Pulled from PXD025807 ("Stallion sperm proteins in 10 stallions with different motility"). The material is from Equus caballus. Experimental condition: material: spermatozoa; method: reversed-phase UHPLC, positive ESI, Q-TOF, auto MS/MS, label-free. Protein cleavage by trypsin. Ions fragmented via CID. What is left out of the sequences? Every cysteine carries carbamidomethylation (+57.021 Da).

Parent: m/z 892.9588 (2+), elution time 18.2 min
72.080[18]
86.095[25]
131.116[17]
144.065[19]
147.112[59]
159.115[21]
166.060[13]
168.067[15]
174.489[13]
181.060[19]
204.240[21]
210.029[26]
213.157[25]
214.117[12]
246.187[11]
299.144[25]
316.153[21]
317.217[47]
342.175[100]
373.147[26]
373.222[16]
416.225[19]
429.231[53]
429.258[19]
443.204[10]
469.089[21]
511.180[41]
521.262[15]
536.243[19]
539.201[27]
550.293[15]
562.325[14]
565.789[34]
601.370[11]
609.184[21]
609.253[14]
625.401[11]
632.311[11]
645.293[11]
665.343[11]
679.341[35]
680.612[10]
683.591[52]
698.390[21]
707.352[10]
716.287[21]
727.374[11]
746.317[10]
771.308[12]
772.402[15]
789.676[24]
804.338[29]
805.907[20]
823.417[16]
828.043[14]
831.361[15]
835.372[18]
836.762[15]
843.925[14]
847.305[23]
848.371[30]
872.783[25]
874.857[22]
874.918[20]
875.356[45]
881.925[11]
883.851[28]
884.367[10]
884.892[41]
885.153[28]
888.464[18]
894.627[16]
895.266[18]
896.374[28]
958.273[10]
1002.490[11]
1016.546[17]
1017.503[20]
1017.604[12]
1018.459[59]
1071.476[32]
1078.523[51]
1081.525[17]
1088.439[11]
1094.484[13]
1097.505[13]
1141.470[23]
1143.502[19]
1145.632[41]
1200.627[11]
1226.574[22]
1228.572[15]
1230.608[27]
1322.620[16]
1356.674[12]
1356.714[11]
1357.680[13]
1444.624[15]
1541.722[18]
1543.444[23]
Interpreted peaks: 147.11: y1 | 632.31: y5 | 888.46: y8 | 1017.50: y9 | 565.79: y10++ | 1356.67: y12 | 316.15: b3 | 429.23: b4 | 72.08: immonium V | 86.10: immonium L/I | 1357.68: y12 M+1
ID: DTVLPEIEGAKPQMEK, strong
PTMs: none
Formula: C77H129N19O27S
Calculated mass: 1783.9026 Da
Error: +0.2 ppm
Protein: Solute carrier family 9 member B1 (SLC9B1, F6SVC3)
Location: 38-53
Taxon: Equus caballus
Neutral mass: 1783.903 Da
Residues whose order the peaks leave open: D1-V3, P5-E6, G9-K11, P12-E15